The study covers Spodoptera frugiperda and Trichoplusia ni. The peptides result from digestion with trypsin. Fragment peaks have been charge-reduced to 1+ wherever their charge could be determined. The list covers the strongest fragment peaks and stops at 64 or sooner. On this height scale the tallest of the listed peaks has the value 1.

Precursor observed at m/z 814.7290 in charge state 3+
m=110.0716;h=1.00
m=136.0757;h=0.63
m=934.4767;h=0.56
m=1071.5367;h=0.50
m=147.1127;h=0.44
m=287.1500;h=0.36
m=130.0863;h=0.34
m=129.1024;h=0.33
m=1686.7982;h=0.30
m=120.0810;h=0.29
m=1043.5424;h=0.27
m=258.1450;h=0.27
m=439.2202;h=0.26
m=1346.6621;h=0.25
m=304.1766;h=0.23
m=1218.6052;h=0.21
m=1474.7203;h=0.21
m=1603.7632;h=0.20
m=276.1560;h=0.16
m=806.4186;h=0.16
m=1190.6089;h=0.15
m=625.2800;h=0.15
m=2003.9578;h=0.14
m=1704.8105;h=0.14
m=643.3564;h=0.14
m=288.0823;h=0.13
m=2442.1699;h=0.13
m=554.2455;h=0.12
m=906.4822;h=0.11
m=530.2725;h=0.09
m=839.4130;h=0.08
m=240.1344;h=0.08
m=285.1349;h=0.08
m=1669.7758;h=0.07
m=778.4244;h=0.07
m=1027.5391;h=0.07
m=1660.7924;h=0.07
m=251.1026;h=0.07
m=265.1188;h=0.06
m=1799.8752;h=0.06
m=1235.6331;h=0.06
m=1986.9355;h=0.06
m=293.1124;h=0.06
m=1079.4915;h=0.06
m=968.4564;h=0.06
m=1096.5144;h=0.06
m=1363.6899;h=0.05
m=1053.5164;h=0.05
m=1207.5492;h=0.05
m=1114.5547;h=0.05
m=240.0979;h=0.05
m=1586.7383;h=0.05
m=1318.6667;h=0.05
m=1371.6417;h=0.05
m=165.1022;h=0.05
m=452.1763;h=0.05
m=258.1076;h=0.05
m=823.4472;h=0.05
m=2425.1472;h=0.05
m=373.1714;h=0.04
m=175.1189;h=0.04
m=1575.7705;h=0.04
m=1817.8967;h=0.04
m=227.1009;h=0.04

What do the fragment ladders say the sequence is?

The uncharged mass of the precursor at m/z 814.7290 (3+) is 2441.165 Da.

Beginning at water plus a proton (19.018), read the y ions from the C-terminus:
y1 147.1127: +128.0949 = K
y2 276.1560: +129.0433 = E
y3 439.2202: +163.0642 = Y
y4 554.2455: +115.0253 = D
y5 625.2800: +71.0345 = A
y7 839.4130: +214.1330 = a gap that may be L/I + T (this step gives no order)
y8 968.4564: +129.0434 = E
y9 1096.5144: +128.0580 = Q
y11 1371.6417: +275.1273 = a gap that may be F + Q, or K + M(+15.99) (this step gives no order)
Beyond the last y ion, up to the whole peptide (MH+): 1070.53 = a gap of unknown composition

b series from the N-terminal end, starting value H+ (1.007):
b2 304.1766: +303.1693 = a gap that may be F + R (this step gives no order)
b4 530.2725: +226.0959 = a gap that may be E + P (this step gives no order)
b5 643.3564: +113.0839 = L/I
b6 806.4186: +163.0622 = Y
b7 934.4767: +128.0581 = Q
b8 1071.5367: +137.0600 = H
b9 1218.6052: +147.0685 = F
b10 1346.6621: +128.0569 = Q
b11 1474.7203: +128.0582 = Q
b12 1603.7632: +129.0429 = E
b13 1704.8105: +101.0473 = T
b14 1817.8967: +113.0862 = L/I
b ion 2003.9578: +186.0611 = a gap that may be W, or A + D, or E + G (this step gives no order)
What remains between the final b ion and the whole peptide (MH+, less water)? 420.20 = a gap of unknown composition

That gives <303.1693><226.0959>LYQHFQQETLADYEK; these steps do not settle the rest. L stands for leucine or isoleucine, which have the same mass.

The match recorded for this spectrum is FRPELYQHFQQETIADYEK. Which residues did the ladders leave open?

FR weighs 303.170, for the gap of 303.1693.
PE weighs 226.095, for the gap of 226.0959.
Peptide mass: 2441.165 Da (calculated).

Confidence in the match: 0.99
Explained peaks: imm. H at 110.0716; imm. F at 120.0810; y(1)-H2O at 129.1024; y(1)-NH3 at 130.0863; imm. Y at 136.0757; y(1) at 147.1127; internal PE at 227.1009; internal QE-H2O at 240.0979; internal QE at 258.1076; y(2)-H2O at 258.1450; internal YE-CO at 265.1188; y(2) at 276.1560; internal HF at 285.1349; b(2)-NH3 at 287.1500; internal YE at 293.1124; b(2) at 304.1766; y(3) at 439.2202; b(4) at 530.2725; y(4) at 554.2455; y(5) at 625.2800; b(5) at 643.3564; a(6) at 778.4244; b(6) at 806.4186; y(7) at 839.4130; a(7) at 906.4822; b(7) at 934.4767; y(8) at 968.4564; a(8) at 1043.5424; b(8)-H2O at 1053.5164; b(8) at 1071.5367; y(9)-NH3 at 1079.4915; y(9) at 1096.5144; a(9) at 1190.6089; y(10)-NH3 at 1207.5492; b(9) at 1218.6052; a(10) at 1318.6667; b(10) at 1346.6621; y(11) at 1371.6417; b(11) at 1474.7203; a(12) at 1575.7705; b(12)-NH3 at 1586.7383; b(12) at 1603.7632; b(13)-H2O at 1686.7982; b(13) at 1704.8105; b(14)-H2O at 1799.8752; b(14) at 1817.8967; b(16)-NH3 at 1986.9355; b(16) at 2003.9578; prec at 2442.1699